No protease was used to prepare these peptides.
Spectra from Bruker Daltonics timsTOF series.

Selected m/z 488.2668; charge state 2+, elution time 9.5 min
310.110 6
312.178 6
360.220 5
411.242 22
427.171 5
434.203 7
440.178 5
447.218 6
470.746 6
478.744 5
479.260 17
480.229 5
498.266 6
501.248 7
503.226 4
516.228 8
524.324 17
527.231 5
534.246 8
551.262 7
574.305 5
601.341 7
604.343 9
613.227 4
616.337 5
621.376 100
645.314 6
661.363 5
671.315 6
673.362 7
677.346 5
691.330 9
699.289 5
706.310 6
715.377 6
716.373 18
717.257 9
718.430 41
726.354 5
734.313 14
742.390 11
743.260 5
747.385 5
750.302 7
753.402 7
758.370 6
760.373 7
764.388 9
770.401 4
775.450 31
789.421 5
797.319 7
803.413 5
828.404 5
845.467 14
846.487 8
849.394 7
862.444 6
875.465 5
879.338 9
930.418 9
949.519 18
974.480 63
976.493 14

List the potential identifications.
EAGPPIVHR, secure

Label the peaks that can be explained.
312.178 (y2) | 411.242 (y3) | 434.203 (b5-H2O) | 479.260 (prec-H2O++) | 524.324 (y4) | 621.376 (y5) | 718.430 (y6) | 775.450 (y7) | 846.487 (y8)

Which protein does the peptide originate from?
Beta-actin-like protein 2 (ACTBL2, Q562R1), residues 365 to 373.

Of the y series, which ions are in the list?
y2, y3, y4, y5, y6, y7 and y8.

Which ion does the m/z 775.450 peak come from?
m/z 775.450 is labelled y7, which refers to the last 7 residues (GPPIVHR), charge 1+.

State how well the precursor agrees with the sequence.
m/z calculated: 488.2722. Resulting error: -11.0 ppm.